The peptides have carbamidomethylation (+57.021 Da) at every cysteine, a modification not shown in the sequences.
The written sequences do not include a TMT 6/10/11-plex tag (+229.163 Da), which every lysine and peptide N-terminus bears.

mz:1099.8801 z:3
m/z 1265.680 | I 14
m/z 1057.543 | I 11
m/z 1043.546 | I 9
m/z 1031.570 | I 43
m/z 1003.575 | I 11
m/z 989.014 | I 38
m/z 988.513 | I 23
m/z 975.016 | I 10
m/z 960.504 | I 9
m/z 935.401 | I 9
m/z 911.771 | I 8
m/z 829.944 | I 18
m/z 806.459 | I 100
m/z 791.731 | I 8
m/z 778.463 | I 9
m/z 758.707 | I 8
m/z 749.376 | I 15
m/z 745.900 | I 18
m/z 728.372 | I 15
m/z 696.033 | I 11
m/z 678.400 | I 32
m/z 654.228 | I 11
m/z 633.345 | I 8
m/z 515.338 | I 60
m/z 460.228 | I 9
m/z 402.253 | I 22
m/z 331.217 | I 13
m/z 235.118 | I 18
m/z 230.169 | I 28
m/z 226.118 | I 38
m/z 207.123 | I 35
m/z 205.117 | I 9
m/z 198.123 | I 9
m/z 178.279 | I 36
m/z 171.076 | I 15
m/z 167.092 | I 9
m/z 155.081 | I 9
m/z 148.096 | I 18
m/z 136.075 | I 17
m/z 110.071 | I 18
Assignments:
m/z 110.071: imm. H
m/z 136.075: imm. Y
m/z 198.123: internal-QP-CO
m/z 205.117: y2
m/z 207.123: internal-PH-CO
m/z 226.118: internal-QP
m/z 230.169: intact tag
m/z 235.118: internal-PH
m/z 331.217: b1
m/z 402.253: b2
m/z 460.228: internal-PQPH
m/z 515.338: b3
m/z 633.345: b9++
m/z 678.400: b4
m/z 745.900: b11++
m/z 778.463: a5
m/z 806.459: b5
m/z 829.944: b13++
m/z 988.513: b16++
m/z 989.014: b16++ 13C
m/z 1003.575: a7
m/z 1031.570: b7
m/z 1265.680: b9
Putative IDs:
  TAIYQPQPHPQPAPYGHCVTDSGVVYSV, probability 90%
Mods: only the fixed ones
Molecular formula: C146[13C]4H222N37[15N]O44S
Explained intensity: 74%
Bond coverage: 11 of 27
Observed mass: 3296.618 Da

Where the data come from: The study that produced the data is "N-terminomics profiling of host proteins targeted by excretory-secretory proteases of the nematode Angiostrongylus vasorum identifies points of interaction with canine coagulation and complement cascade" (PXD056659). The study's record names Canis lupus familiaris and Angiostrongylus vasorum. Experimental condition: material: serum; health: healthy; tmt channels: Angiostrongylus vasorum ESP-treated and PBS control, 5 dogs each; extract: post-polymer N-terminal peptides (TAILS). The proteins were cleaved with trypsin. Data were collected with HCD fragmentation on Orbitrap Fusion Lumos.